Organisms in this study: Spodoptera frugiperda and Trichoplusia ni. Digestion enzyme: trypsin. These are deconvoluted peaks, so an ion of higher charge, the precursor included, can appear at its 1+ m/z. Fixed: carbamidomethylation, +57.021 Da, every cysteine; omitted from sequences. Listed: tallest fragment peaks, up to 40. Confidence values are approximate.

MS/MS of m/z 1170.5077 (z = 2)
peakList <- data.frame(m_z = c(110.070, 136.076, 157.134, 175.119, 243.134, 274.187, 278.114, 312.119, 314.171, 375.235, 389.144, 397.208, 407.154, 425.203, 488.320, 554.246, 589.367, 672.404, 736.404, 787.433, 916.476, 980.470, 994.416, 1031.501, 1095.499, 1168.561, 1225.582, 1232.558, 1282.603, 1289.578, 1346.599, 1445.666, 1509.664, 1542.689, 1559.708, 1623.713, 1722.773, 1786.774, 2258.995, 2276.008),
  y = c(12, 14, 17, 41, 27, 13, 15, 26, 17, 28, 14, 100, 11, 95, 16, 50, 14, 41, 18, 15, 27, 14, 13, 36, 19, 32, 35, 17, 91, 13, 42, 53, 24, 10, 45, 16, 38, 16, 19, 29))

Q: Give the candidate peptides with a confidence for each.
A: (-17.03)-QEAIEYNYGGHDEDM(+15.99)TLTVR - almost certain

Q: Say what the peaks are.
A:
immonium H	110.07
immonium Y	136.08
y1	175.12
int(IE)	243.13
y2	274.19
int(YN)	278.11
b3	312.12
int(EAI)	314.17
y3	375.24
int(EYN-H2O)	389.14
a4	397.21
int(EYN)	407.15
b4	425.20
y4	488.32
b5	554.25
y5	589.37
y6-CH4SO	672.40
y6	736.40
y7-CH4SO	787.43
y8-CH4SO	916.48
y8	980.47
b8	994.42
y9-CH4SO	1031.50
y9	1095.50
y10-CH4SO	1168.56
y11-CH4SO	1225.58
y10	1232.56
y12-CH4SO	1282.60
y11	1289.58
y12	1346.60
y13-CH4SO	1445.67
y13	1509.66
y14-CH4SO	1559.71
y14	1623.71
y15-CH4SO	1722.77
y15	1786.77

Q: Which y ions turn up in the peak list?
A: y1, y2, y3, y4, y5, y6, y8, y9, y10, y11, y12, y13, y14 and y15.

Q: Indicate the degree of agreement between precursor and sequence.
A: Theory gives m/z 1170.5079; the error is then -0.2 ppm.

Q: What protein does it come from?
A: Ubiquitin carboxyl-terminal hydrolase 7 (LOC126912510, A0A9R0F3U9, Spodoptera frugiperda), residues 544 to 563.

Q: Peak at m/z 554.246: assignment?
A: m/z 554.246 is b5: the first 5 residues (QEAIE), charge 1+.